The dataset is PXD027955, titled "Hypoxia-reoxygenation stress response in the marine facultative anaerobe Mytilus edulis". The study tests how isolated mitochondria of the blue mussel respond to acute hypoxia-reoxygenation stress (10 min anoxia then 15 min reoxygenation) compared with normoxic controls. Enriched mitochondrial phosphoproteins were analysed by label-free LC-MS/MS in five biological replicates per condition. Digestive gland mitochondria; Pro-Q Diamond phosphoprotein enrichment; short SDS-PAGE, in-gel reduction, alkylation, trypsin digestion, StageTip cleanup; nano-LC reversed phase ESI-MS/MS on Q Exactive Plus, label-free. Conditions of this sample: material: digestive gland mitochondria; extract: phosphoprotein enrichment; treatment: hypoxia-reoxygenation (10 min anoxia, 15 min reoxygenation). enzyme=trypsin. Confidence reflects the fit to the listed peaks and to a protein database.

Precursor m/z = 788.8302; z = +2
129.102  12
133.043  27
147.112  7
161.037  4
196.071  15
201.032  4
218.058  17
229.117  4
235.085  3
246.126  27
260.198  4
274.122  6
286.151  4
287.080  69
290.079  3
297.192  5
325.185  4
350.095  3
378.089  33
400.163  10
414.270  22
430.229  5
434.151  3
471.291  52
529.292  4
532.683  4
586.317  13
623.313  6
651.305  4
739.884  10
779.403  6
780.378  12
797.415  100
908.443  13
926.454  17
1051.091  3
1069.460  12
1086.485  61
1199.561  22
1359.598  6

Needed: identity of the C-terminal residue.
K = lysine.

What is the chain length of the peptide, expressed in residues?
14 residues in total.

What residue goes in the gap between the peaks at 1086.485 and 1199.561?
Delta = 113.076; match: leucine or isoleucine (L/I) (residue mass 113.084).

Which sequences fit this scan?
1. GC[+57.0215]C[+57.0215]IC[+57.0215]EPNDGPGIK (prob. 0.99)

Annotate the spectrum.
797.415  y8
1086.485  y10
471.291  y5
378.089  b3
246.126  internal-C[+57.0215]I-CO
133.043  imm. C(cam)
1199.561  y11
414.270  y4
926.454  y9
218.058  b2
586.317  y6
908.443  y9-H2O
780.378  y8-NH3
1069.460  y10-NH3
129.102  y1-H2O
147.112  y1
779.403  y8-H2O
274.122  internal-C[+57.0215]I
1359.598  y12
260.198  y2
325.185  internal-GPGI
290.079  internal-C[+57.0215]E
350.095  a3
434.151  internal-C[+57.0215]C[+57.0215]I

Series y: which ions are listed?
y1, y2, y4, y5, y6, y8, y9, y10, y11 and y12.